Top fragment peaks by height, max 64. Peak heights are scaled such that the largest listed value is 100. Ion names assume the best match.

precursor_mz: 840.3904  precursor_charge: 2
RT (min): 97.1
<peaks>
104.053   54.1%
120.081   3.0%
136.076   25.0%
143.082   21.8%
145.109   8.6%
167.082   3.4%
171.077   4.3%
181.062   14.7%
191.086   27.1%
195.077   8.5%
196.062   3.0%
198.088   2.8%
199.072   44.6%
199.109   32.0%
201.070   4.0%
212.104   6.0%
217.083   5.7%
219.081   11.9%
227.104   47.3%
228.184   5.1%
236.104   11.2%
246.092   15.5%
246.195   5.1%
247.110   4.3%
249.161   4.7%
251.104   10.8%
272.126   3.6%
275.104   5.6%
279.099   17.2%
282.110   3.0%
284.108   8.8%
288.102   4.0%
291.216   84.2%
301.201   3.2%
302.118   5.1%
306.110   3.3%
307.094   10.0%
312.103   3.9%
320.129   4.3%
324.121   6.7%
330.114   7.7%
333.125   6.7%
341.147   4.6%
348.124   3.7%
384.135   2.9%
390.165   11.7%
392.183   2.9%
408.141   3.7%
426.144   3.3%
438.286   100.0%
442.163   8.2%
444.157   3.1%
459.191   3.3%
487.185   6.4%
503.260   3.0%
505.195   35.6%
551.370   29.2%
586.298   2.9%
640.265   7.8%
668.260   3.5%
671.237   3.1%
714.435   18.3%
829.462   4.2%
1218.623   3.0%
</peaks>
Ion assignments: 104.053 [imm. M]; 120.081 [imm. F]; 136.076 [imm. Y]; 145.109 [whole tag]; 191.086 [internal-SM-CO]; 199.072 [b2-H2O]; 199.109 [internal-PE-CO]; 201.070 [internal-SM-H2O]; 212.104 [internal-NP]; 217.083 [b2]; 219.081 [internal-SM]; 227.104 [internal-PE]; 246.092 [internal-MN]; 251.104 [internal-YD-CO]; 279.099 [internal-YD]; 291.216 [y1]; 320.129 [a3]; 330.114 [b3-H2O]; 333.125 [internal-SMN]; 341.147 [internal-NPE]; 348.124 [b3]; 390.165 [internal-PEY]; 392.183 [internal-DYL]; 408.141 [internal-EYD]; 438.286 [y2]; 442.163 [internal-YDY]; 444.157 [b4-H2O]; 505.195 [internal-PEYD]; 551.370 [y3]; 668.260 [internal-PEYDY]; 671.237 [b6-NH3]; 714.435 [y4]; 829.462 [y5]; 1218.623 [y8]
ID: (+42.01)-SSMNPEYDYLFK(+144.10)
Match confidence: almost certain, 99%
Modified residues: acetylation on the N-terminus and an iTRAQ 4-plex tag on K12
Elemental formula: C74[13C]3H110N15[15N]O24S
Monoisotopic mass: 1678.7671 Da
Share of listed intensity explained: 79%
Bonds covered: 8 of 11
From protein: Ras-related protein Rab-1A (RAB1A, P62820)
Residues: 2-13
Taxon: Homo sapiens
Precursor neutral mass: 1678.766 Da
Order not fixed by the main ion series: S1-S2, P5-Y7

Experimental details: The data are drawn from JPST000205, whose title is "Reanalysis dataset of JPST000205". Sample from Homo sapiens. The sample: strain: HCT116; material: cells; health: colorectal cancer; itraq mix: metastatic clone (116, 117) vs non-metastatic parent clone (114, 115). The peptides come from proteins digested with trypsin. Data acquired on LTQ Orbitrap Velos.